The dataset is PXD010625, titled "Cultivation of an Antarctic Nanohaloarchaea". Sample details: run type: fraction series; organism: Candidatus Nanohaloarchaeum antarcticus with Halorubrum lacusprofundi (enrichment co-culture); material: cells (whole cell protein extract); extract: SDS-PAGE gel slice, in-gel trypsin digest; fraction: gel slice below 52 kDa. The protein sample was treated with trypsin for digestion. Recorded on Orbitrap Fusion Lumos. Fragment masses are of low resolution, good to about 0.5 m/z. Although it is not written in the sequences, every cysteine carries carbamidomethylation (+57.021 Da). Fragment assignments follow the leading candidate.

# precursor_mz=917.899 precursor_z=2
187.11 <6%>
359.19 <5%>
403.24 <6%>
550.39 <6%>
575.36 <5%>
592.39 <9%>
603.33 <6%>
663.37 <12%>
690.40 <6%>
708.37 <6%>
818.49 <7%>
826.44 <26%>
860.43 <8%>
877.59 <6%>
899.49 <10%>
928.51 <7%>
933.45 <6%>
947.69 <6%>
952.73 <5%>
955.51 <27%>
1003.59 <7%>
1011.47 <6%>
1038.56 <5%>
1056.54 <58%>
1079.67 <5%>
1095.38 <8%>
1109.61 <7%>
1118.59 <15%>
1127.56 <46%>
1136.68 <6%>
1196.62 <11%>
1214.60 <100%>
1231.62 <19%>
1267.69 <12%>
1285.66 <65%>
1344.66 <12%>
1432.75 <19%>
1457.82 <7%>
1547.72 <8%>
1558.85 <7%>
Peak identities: 592.39 y5; 663.37 y6; 826.44 y7; 955.51 y8; 1056.54 y9; 1127.56 y10; 1214.60 y11; 1285.66 y12; 1432.75 y13; 1547.72 y14; 187.11 b2; 403.24 b4; 550.39 b5; 708.37 b7; 575.36 y5-NH3; 1038.56 y9-H2O; 1109.61 y10-H2O; 1196.62 y11-H2O; 1267.69 y12-H2O; 603.33 b6-H2O; 690.40 b7-H2O
Proposed sequence: GETDFASATEYACSAVR
Assignment confidence: secure, 99%
Calculated monoisotopic mass: 1833.7839 Da; Intensity explained: 74%; Cleavages seen: 11 of 16; Neutral mass: 1833.783 Da; Order not fixed by the main ion series: G1-E2, C13-R17